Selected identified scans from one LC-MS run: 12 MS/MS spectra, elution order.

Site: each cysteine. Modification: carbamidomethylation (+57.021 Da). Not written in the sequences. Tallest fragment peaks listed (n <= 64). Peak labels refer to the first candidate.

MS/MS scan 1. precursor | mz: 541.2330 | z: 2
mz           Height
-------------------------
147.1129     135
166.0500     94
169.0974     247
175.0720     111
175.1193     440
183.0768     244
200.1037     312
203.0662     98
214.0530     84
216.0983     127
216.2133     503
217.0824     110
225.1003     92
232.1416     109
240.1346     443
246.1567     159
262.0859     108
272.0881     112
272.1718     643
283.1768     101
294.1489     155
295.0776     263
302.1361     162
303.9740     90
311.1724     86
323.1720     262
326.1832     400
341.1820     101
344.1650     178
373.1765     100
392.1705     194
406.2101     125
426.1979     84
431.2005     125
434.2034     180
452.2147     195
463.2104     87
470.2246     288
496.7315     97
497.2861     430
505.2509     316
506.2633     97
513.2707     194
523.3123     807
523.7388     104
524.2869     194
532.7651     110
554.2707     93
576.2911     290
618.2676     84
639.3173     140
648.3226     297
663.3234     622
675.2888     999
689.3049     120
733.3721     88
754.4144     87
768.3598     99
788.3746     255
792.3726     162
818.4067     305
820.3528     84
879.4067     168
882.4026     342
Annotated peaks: 175.1193 y1 +R, 232.1416 y2 +G, 392.1705 y3 +C, 505.2509 y4 +L, 576.2911 y5 +A, 663.3234 y6 +S, 792.3726 y7 +E, 879.4067 y8 +S, 203.0662 b2 +DS, 431.2005 y8-H2O(2+), 272.0881 b3-H2O, 175.0720 a2
First choice: DSSESALCGR 99%
Molecular formula: C40H68N14O19S; Monoisotopic mass: 1080.4506 Da; Error: +0.8 ppm; Intensity explained: 20%; Bond coverage: 8 of 9; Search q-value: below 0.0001

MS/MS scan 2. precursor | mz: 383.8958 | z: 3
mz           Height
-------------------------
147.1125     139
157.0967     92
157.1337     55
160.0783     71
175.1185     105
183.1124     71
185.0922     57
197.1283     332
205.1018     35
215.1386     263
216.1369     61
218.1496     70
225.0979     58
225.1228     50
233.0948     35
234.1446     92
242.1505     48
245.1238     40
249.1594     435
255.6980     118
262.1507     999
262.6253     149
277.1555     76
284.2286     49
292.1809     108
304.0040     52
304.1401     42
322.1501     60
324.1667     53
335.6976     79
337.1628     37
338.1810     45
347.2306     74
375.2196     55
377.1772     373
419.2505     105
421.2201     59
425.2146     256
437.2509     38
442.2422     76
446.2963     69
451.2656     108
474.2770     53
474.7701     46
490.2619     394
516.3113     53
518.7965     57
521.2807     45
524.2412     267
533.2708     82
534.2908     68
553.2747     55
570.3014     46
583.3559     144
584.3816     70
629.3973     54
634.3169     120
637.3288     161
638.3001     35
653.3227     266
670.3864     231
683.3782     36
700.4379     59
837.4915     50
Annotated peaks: 147.1125 y1 +K, 516.3113 y5, 629.3973 y6 +L, 700.4379 y7 +A, 837.4915 y8 +H, 419.2505 y8(2+), 518.7965 y10(2+) +AQ, 521.2807 b5, 474.7701 y9-NH3(2+), 157.1337 a2
First choice: LAQHALAGIQK 90%
Molecular formula: C51H88N16O14; Monoisotopic mass: 1148.6666 Da; Error: -0.9 ppm; Intensity explained: 9%; Bond coverage: 6 of 10; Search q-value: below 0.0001; Protein match: ARFGEF family member 3 (ARFGEF3, E1BPS4)

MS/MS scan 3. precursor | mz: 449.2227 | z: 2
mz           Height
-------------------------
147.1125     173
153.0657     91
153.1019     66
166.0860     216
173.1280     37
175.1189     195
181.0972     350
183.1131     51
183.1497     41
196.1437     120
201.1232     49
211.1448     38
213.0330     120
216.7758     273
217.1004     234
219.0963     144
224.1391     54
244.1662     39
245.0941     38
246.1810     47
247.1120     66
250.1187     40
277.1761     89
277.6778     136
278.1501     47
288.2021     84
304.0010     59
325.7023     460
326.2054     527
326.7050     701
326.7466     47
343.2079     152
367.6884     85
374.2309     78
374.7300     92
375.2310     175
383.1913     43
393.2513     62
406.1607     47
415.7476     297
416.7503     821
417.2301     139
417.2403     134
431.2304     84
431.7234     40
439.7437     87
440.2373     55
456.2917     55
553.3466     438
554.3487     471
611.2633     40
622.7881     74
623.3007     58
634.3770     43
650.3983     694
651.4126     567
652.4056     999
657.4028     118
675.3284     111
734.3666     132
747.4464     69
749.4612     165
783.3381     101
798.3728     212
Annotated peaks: 147.1125 y1 +K, 246.1810 y2 +V, 393.2513 y3 +F, 798.3728 y6 +M[Oxidation]EE, 247.1120 b2 +VM[Oxidation], 183.1131 b2-CH4SO
First choice: VM[Oxidation]EEFVK 90%
Molecular formula: C40H64N8O13S; Monoisotopic mass: 896.4314 Da; Error: -0.6 ppm; Intensity explained: 5%; Bond coverage: 5 of 6; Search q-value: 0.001; Protein match: LIM and cysteine-rich domains protein 1 (LMCD1, Q17QE2)
Likely co-fragmented peptide: M[Oxidation]PPPLPAR (2+, m/z 447.75): 175.1189 y1, 245.0941 b2, 343.2079 y3, 456.2917 y4, 553.3466 y5, 650.3983 y6

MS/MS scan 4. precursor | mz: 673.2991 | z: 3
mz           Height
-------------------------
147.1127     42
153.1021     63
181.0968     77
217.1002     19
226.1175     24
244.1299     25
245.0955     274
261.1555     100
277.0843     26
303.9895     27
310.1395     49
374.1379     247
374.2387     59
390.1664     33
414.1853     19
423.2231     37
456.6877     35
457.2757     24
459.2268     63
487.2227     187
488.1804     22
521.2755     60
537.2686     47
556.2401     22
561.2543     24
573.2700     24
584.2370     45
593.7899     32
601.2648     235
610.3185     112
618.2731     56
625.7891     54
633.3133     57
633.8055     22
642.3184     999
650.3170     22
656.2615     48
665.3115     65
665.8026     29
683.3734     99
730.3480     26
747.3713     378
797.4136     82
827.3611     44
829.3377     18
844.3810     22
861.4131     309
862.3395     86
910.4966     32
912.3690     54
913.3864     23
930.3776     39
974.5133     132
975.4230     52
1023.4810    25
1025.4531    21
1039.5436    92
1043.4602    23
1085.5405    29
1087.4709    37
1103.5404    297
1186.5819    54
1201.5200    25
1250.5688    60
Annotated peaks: 147.1127 y1 +K, 561.2543 y5, 618.2731 y6 +G, 862.3395 y8 +DE, 975.4230 y9 +L, 829.3377 b8, 930.3776 b9 +T, 1043.4602 b10 +L, 244.1299 y2-H2O, 912.3690 b9-H2O, 456.6877 b9-H2O(2+), 1025.4531 b10-H2O
First choice: TSHATDSETLLDEGPSDDK 90%
Molecular formula: C81H128N22O38; Monoisotopic mass: 2016.8760 Da; Error: -0.3 ppm; Intensity explained: 9%; Bond coverage: 7 of 18; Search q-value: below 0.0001; Protein match: Family with sequence similarity 169 member A (FAM169A, A0A3Q1LX85)

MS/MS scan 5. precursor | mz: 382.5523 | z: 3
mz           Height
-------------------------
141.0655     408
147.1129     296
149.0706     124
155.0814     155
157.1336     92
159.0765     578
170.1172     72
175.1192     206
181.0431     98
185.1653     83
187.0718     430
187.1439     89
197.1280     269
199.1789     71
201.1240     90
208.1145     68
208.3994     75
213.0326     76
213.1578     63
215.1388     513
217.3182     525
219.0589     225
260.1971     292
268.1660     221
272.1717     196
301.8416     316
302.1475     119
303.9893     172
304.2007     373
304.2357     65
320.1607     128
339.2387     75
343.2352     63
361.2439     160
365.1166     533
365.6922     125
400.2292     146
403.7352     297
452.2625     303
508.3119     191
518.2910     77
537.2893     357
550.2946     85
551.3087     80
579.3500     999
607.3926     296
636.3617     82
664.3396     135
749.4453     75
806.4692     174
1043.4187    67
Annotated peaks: 175.1192 y1 +R, 272.1717 y2 +P, 400.2292 y3 +Q, 537.2893 y4 +H, 636.3617 y5 +V, 749.4453 y6 +L, 806.4692 y7 +G, 403.7352 y7(2+), 452.2625 y8(2+) +P, 301.8416 y8(3+), 215.1388 a2, 268.1660 int. IPG
First choice: EIPGLVHQPR 99%
Molecular formula: C51H84N16O14; Monoisotopic mass: 1144.6353 Da; Error: -0.2 ppm; Intensity explained: 27%; Bond coverage: 8 of 9; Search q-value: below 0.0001; Protein match: Chromosome 16 C1orf21 homolog (C16H1orf21, A0A3Q1M5F3)

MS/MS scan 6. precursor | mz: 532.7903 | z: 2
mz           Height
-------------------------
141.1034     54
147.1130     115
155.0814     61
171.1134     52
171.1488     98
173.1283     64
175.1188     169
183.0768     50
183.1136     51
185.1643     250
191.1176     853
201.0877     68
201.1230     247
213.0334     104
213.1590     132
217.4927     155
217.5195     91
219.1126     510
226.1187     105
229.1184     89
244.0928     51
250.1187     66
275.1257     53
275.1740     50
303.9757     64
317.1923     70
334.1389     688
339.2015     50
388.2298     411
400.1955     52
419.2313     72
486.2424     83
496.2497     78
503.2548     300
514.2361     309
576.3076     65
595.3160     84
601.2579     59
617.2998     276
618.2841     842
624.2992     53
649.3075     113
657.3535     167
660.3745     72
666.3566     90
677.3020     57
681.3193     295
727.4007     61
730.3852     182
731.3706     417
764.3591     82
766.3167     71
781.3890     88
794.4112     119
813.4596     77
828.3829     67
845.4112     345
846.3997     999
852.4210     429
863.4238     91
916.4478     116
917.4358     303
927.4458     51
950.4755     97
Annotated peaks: 175.1188 y1 +R, 496.2497 y4 +AYS, 595.3160 y5 +V, 666.3566 y6 +A, 781.3890 y7 +D, 852.4210 y8 +A, 213.1590 b2 +LV, 764.3591 y7-NH3, 185.1643 a2
First choice: LVADAVAYSR 90%
Molecular formula: C47H77N13O15; Monoisotopic mass: 1063.5662 Da; Error: -0.2 ppm; Intensity explained: 12%; Bond coverage: 6 of 9; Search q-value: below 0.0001; Protein match: Sodium-dependent phosphate transporter 2 (SLC20A2, A1A4I1)
Likely co-fragmented peptide: FADLNDAAAR (2+, m/z 532.26): 219.1126 b2, 317.1923 y3, 334.1389 b3, 388.2298 y4, 503.2548 y5, 617.2998 y6, 730.3852 y7, 845.4112 y8, 916.4478 y9

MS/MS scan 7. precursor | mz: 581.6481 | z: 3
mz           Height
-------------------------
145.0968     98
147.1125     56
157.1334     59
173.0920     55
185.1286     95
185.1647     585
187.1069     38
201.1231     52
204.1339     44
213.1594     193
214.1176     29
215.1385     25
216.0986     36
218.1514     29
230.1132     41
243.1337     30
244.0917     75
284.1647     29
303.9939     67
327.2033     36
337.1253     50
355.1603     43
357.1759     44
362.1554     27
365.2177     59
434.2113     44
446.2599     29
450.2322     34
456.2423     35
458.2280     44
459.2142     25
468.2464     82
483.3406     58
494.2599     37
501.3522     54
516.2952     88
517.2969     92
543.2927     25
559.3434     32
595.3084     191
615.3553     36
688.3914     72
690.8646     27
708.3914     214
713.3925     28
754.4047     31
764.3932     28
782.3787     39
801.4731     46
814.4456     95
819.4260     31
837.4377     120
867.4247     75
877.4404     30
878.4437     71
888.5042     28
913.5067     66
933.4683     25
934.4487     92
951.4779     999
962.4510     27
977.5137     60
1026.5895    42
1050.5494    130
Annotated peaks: 147.1125 y1 +K, 543.2927 y5, 713.3925 y7 +GL, 814.4456 y8 +T, 913.5067 y9 +V, 1026.5895 y10 +L, 173.0920 b2 +TA, 230.1132 b3 +G, 458.2280 b5 +LD, 145.0968 a2
First choice: TAGLDTSALVTGLHASTK 90%
Molecular formula: C74H127N21O27; Monoisotopic mass: 1741.9210 Da; Error: +0.8 ppm; Intensity explained: 11%; Bond coverage: 9 of 17; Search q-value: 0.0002; Protein match: Contactin-2 (CNTN2, E1BPC9)

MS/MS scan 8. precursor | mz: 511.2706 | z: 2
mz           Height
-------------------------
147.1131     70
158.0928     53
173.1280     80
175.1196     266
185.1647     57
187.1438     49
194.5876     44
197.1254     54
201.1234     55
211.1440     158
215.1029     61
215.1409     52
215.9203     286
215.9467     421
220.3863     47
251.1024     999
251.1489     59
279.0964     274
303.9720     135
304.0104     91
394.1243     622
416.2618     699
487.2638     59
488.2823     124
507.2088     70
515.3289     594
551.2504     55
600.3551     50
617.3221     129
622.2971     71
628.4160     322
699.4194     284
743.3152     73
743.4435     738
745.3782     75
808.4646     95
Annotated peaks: 175.1196 y1 +R, 416.2618 y4 +GAL, 515.3289 y5 +V, 628.4160 y6 +L, 743.4435 y7 +D, 279.0964 b2 +DY, 394.1243 b3 +D, 507.2088 b4 +L, 158.0928 y1-NH3, 251.1024 a2
First choice: DYDLVGALR 99%
Molecular formula: C45H72N12O15; Monoisotopic mass: 1020.5240 Da; Error: +2.6 ppm; Intensity explained: 63%; Bond coverage: 5 of 8; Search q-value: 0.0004; Protein match: Serpin family D member 1 (SERPIND1, F6R4P6)

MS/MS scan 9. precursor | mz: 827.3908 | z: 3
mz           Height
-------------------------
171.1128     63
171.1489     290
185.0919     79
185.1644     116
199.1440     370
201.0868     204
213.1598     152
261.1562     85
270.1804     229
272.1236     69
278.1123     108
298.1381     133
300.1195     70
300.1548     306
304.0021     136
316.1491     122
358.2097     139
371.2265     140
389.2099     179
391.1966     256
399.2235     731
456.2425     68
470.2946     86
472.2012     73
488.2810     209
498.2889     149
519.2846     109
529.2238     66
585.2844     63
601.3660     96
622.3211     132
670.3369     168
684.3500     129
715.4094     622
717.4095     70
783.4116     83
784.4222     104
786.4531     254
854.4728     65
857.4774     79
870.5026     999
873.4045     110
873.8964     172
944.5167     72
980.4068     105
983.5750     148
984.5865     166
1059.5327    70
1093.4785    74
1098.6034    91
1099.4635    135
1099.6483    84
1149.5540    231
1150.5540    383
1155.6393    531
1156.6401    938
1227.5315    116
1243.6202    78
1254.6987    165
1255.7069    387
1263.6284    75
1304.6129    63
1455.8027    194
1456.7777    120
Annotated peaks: 519.2846 y5, 715.4094 y7 +PV, 358.2097 y7(2+), 786.4531 y8 +A, 857.4774 y9 +A, 944.5167 y10 +S, 1059.5327 y11 +D, 1243.6202 y13 +PS, 622.3211 y13(2+), 980.4068 b8, 1093.4785 b9 +I
First choice: LCDGLEYEIGSPSDSAAPVSSGLR 90%
Molecular formula: C104H166N28O40S; Monoisotopic mass: 2479.1537 Da; Error: -1.3 ppm; Intensity explained: 14%; Bond coverage: 9 of 23; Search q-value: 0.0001; Protein match: Ankyrin 2 (ANK2, A0AAA9T728)
Likely co-fragmented peptide: VVAEVGDIPTALVQNK (2+, m/z 826.96): 199.1440 b2, 261.1562 y2, 270.1804 b3, 399.2235 b4, 488.2810 y4, 498.2889 b5, 601.3660 y5, 670.3369 b7, 870.5026 y8, 1155.6393 y11, 1254.6987 y12

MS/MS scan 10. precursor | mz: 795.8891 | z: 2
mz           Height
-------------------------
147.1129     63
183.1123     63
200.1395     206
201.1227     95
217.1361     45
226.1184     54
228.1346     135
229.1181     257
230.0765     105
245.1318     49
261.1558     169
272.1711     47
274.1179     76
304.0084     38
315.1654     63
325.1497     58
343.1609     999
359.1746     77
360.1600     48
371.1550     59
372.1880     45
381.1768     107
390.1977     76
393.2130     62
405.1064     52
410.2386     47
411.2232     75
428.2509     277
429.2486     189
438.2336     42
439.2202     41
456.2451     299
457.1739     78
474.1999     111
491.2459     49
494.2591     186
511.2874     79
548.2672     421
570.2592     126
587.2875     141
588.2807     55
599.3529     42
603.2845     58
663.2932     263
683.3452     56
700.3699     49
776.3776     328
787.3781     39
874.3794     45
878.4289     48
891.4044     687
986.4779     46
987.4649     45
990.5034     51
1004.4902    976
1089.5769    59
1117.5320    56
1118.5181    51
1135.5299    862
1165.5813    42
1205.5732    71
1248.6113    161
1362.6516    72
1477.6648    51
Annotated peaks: 147.1129 y1 +K, 261.1558 y2 +N, 390.1977 y3 +E, 491.2459 y4 +T, 548.2672 y5 +G, 663.2932 y6 +D, 776.3776 y7 +L, 891.4044 y8 +D, 1004.4902 y9 +L, 1135.5299 y10 +M, 1248.6113 y11 +L, 1362.6516 y12 +N, 229.1181 b2 +LD, 343.1609 b3 +N, 456.2451 b4 +L, 587.2875 b5 +M, 700.3699 b6 +L, 372.1880 y3-H2O, 874.3794 y8-NH3, 986.4779 y9-H2O, 987.4649 y9-NH3, 325.1497 b3-H2O, 438.2336 b4-H2O, 439.2202 b4-NH3, 570.2592 b5-NH3, 683.3452 b6-NH3, 201.1227 a2, 315.1654 a3, 428.2509 a4, 787.3781 prec-NH3(2+), 200.1395 int. NL-CO, 217.1361 int. LM-CO, 228.1346 int. NL, 230.0765 int. DN, 245.1318 int. LM, 359.1746 int. NLM, 360.1600 int. MLD, 474.1999 int. DNLM
First choice: LDNLMLDLDGTENK 99%
Molecular formula: C66H111N17O26S; Monoisotopic mass: 1589.7607 Da; Error: +1.9 ppm; Intensity explained: 81%; Bond coverage: 12 of 13; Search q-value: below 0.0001; Protein match: phosphopyruvate hydratase (ENO2, A6QR19)

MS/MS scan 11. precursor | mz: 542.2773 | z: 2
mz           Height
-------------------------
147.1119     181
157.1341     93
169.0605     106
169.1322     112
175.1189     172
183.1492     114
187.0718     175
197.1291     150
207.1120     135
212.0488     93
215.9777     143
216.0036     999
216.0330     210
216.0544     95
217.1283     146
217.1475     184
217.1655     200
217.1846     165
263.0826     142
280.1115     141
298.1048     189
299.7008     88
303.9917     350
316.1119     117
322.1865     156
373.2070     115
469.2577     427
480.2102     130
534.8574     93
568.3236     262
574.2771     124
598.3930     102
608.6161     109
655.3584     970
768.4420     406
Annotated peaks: 175.1189 y1 +R, 322.1865 y2 +F, 469.2577 y3 +F, 568.3236 y4 +V, 655.3584 y5 +S, 768.4420 y6 +L, 187.0718 b2 +EG, 316.1119 b3 +E, 169.0605 b2-H2O, 298.1048 b3-H2O
First choice: EGELSVFFR 99%
Molecular formula: C50H74N12O15; Monoisotopic mass: 1082.5397 Da; Error: +0.4 ppm; Intensity explained: 40%; Bond coverage: 7 of 8; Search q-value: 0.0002; Protein match: Ubiquitin carboxyl-terminal hydrolase MINDY-1 (MINDY1, Q2KJ22)

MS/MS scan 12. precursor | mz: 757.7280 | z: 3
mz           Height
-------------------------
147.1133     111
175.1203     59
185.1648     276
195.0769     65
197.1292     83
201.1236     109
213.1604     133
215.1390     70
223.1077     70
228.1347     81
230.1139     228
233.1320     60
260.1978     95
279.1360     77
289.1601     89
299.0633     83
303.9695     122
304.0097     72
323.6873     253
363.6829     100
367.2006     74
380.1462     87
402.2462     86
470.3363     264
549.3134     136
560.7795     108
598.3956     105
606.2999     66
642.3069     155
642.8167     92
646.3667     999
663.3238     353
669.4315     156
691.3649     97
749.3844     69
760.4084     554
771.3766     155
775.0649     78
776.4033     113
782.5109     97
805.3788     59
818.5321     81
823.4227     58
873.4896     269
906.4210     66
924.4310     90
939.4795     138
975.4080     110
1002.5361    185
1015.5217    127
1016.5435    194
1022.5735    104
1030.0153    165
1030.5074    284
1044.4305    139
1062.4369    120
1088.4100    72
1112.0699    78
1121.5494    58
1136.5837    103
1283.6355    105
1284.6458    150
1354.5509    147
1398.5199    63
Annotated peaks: 175.1203 y1 +R, 606.2999 y6, 663.3238 y7 +G, 776.4033 y8 +L, 939.4795 y9 +Y, 1030.0153 y19(2+), 213.1604 b2 +VI, 1136.5837 b10, 185.1648 a2
First choice: VIPSIQHMETPVYLGATAGMR 90%
Molecular formula: C100H163N27O29S2; Monoisotopic mass: 2270.1551 Da; Error: +3.1 ppm; Intensity explained: 16%; Bond coverage: 7 of 20; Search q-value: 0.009; Protein match: Ectonucleoside triphosphate diphosphohydrolase 1 (ENTPD1, O18956)

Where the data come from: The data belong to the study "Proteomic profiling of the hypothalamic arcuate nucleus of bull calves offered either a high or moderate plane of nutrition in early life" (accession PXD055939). Sample: Bos taurus. The proteins had been digested by trypsin. Fragmentation was carried out by HCD, with Q Exactive HF as the instrument.